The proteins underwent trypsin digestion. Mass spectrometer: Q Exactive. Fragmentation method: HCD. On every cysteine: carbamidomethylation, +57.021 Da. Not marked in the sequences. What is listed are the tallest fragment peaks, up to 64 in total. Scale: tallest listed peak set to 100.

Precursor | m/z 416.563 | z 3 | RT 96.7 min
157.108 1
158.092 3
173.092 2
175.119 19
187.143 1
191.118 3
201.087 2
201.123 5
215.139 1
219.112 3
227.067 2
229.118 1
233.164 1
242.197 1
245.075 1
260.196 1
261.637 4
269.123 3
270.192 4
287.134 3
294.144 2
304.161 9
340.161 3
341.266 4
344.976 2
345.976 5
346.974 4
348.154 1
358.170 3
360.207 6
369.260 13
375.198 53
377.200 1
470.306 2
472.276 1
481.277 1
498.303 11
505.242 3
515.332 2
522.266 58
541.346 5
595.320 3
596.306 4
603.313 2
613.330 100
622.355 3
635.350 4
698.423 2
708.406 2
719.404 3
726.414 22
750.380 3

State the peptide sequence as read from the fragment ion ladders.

The precursor m/z of 416.563 at charge 3+ translates to a neutral mass of 1246.667 Da.

y-ion ladder, read starting at the C-terminus, from H2O plus a proton (19.018):
y1 175.119: +156.101 = R
y2 304.161: +129.042 = E
y3 375.198: +71.037 = A
y4 522.266: +147.068 = F
y5 635.350: +113.084 = L/I
y6 750.380: +115.030 = D
Between the last y ion and the whole peptide (MH+): 497.29 = a gap of unknown composition

b series from the N-terminal end, starting value H+ (1.007):
b2 270.192: +269.185 = a gap (could be L/I + R, in either order)
b3 369.260: +99.068 = V
b4 498.303: +129.043 = E
b5 613.330: +115.027 = D
b6 726.414: +113.084 = L/I

These steps get as far as [gap 269.185]VEDLFAER, leaving the gaps open. L is written for L/I.

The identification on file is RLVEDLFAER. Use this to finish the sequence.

269.185 = RL (calculated 269.185)
Total: 1246.667 Da calculated, 1246.667 Da from the precursor.

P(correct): 99%
Ions assigned: 613.330 -> b5; 522.266 -> y4; 375.198 -> y3; 726.414 -> b6; 175.119 -> y1; 369.260 -> b3; 498.303 -> b4; 304.161 -> y2; 201.123 -> int(VE-CO); 635.350 -> y5; 596.306 -> b5-NH3; 341.266 -> a3; 261.637 -> y4++; 270.192 -> b2; 158.092 -> y1-NH3; 750.380 -> y6; 595.320 -> b5-H2O; 191.118 -> int(FA-CO); 287.134 -> y2-NH3; 219.112 -> int(FA); 358.170 -> y3-NH3; 505.242 -> y4-NH3; 708.406 -> b6-H2O; 201.087 -> int(AE); 227.067 -> int(ED-H2O); 698.423 -> a6; 173.092 -> int(AE-CO); 470.306 -> a4; 157.108 -> y1-H2O; 229.118 -> int(VE); 242.197 -> a2; 481.277 -> b4-NH3; 245.075 -> int(ED); 348.154 -> int(FAE)